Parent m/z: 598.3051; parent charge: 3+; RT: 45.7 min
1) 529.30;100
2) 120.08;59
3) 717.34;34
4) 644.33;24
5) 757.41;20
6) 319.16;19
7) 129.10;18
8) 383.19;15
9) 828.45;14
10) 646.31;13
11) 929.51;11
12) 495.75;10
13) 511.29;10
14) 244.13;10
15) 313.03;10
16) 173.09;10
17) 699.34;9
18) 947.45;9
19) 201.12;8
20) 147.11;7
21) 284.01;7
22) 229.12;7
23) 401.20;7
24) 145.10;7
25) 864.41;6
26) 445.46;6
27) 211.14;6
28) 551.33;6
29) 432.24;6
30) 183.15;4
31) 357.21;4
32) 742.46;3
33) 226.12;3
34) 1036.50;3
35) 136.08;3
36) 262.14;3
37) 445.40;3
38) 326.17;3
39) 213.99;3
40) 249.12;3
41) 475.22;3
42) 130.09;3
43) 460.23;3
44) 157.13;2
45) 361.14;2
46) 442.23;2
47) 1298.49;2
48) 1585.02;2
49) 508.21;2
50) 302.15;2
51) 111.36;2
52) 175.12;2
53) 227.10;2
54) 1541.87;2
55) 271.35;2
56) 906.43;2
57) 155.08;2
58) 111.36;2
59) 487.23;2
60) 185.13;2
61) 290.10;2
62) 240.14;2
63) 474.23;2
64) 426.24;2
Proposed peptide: KDISSDAFTALDPLGDK, firm, 99%
Modifications: none; Molecular formula: C78H125N19O29; Monoisotopic mass: 1791.8891 Da; Matched intensity: 83%; Taxon: Homo sapiens; Observed mass: 1791.893 Da; Stretches of unproven order: K1-D2, S4-D6
Identified fragments: y1 147.11 | y2 262.14 | y3 319.16 | y4 432.24 | y5 529.30 | y6 644.33 | y7 757.41 | y8 828.45 | b2 244.13 | b3 357.21 | b6 646.31 | b7 717.34 | b8 864.41 | b10 1036.50 | y1-H2O 129.10 | y1-NH3 130.09 | y5-H2O 511.29 | b2-H2O 226.12 | b2-NH3 227.10 | b7-H2O 699.34 | b9-H2O 947.45 | b9-H2O^2 474.23 | int. TA-CO 145.10 | int. TA-H2O 155.08 | int. AL-CO 157.13 | int. TA 173.09 | int. PL-CO 183.15 | int. AL 185.13 | int. IS 201.12 | int. PL 211.14 | int. DI 229.12 | int. FT 249.12 | int. SSD 290.10 | int. LDP 326.17 | int. SSDA 361.14 | int. DPLG 383.19 | int. TALD 401.20 | immonium F 120.08

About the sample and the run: Taxon: Homo sapiens. Dissociation method: HCD.